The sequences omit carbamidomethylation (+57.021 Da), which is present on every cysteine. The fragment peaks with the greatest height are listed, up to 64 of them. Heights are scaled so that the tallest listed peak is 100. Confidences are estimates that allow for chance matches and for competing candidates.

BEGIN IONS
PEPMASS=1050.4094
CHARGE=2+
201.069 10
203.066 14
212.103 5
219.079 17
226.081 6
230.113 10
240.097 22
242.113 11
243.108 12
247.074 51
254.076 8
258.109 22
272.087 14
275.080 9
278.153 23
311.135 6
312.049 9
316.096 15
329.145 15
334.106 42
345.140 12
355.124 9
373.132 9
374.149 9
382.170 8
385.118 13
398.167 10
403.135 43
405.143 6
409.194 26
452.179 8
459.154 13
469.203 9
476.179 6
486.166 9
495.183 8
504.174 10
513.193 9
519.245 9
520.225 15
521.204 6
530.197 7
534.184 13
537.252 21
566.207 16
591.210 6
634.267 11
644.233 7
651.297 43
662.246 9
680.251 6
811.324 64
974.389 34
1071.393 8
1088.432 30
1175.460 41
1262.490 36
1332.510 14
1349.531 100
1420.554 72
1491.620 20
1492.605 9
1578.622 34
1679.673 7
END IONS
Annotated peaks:
278.153	y2
409.194	y3
537.252	y4
651.297	y5
811.324	y6
974.389	y7
1088.432	y8
1175.460	y9
1262.490	y10
1349.531	y11
1420.554	y12
1491.620	y13
1578.622	y14
1679.673	y15
247.074	b2
334.106	b3
680.251	b7
519.245	y4-H2O
520.225	y4-NH3
634.267	y5-NH3
1071.393	y8-NH3
1332.510	y11-NH3
316.096	b3-H2O
504.174	b5-H2O
591.210	b6-H2O
662.246	b7-H2O
219.079	a2
203.066	int(DS)
212.103	int(SAA-H2O)
230.113	int(SAA)
243.108	int(NQ)
275.080	int(CN)
374.149	int(NQM)
403.135	int(CNQ)
452.179	int(SSNY)
First choice: MDSSTSAASSSNYCNQMMK
Confidence: 99%
Mods: only the fixed ones | Intensity explained: 74% | Protein's organism: Bos taurus | Neutral mass: 2098.804 Da | Stretches of unproven order: M1-D2, M18-K19

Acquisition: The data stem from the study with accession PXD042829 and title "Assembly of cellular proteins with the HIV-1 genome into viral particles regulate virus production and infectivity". Sample organism: Homo sapiens. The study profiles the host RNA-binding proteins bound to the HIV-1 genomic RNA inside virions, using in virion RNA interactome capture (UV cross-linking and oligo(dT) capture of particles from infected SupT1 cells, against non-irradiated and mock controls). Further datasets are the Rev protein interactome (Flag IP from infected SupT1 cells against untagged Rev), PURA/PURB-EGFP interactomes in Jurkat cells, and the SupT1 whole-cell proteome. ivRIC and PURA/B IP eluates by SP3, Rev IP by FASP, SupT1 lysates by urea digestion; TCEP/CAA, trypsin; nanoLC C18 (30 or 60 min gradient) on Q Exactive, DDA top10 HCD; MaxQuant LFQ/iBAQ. Experimental condition: strain: SupT1; material: virion RNA interactome capture eluate (oligo(dT) capture of purified viral particles). The protease used was trypsin. Instrument | Q Exactive. Fragment peaks have been charge-reduced to 1+ wherever their charge could be determined.